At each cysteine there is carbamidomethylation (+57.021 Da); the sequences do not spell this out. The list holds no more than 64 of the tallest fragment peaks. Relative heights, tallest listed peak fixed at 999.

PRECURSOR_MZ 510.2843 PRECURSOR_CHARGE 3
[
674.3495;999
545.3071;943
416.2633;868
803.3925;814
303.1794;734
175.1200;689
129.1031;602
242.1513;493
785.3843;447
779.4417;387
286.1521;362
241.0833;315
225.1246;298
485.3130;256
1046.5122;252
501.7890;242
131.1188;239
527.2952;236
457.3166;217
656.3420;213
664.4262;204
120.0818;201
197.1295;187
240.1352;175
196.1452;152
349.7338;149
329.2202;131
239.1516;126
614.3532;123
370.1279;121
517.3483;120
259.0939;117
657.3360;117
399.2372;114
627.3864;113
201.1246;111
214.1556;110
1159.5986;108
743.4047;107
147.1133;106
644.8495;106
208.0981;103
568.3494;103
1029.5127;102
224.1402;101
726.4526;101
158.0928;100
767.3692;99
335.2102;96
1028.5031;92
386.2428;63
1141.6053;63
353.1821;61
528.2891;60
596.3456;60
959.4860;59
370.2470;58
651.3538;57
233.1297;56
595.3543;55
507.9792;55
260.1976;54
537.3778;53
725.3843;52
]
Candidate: [Acetyl]-KAKLSGVEEELQR
Match confidence: high
Mods: acetylation on the N-terminus | Elemental formula: C65H113N19O23 | Calculated mass: 1527.8257 Da | Error: +3.5 ppm | Intensity explained: 65% | Bonds covered: 11 of 12 | Protein's organism: Homo sapiens | Neutral mass: 1527.831 Da | Residues whose order the peaks leave open: K1-A2
Annotated peaks: 158.0928 y1-NH3 | 175.1200 y1 | 201.1246 internal LS | 214.1556 a2 | 224.1402 b2-H2O | 225.1246 b2-NH3 | 241.0833 internal EE-H2O | 242.1513 b2 | 259.0939 internal EE | 286.1521 y2-NH3 | 303.1794 y2 | 329.2202 internal KLS | 370.2470 b3 | 386.2428 internal KLSG | 399.2372 y3-NH3 | 416.2633 y3 | 527.2952 y4-H2O | 545.3071 y4 | 627.3864 b6 | 656.3420 y5-H2O | 674.3495 y5 | 726.4526 b7 | 785.3843 y6-H2O | 803.3925 y6 | 959.4860 y8 | 1028.5031 y9-H2O | 1029.5127 y9-H2O isotope | 1046.5122 y9 | 1159.5986 y10

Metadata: Source species: Homo sapiens. Ion dissociation was performed by HCD.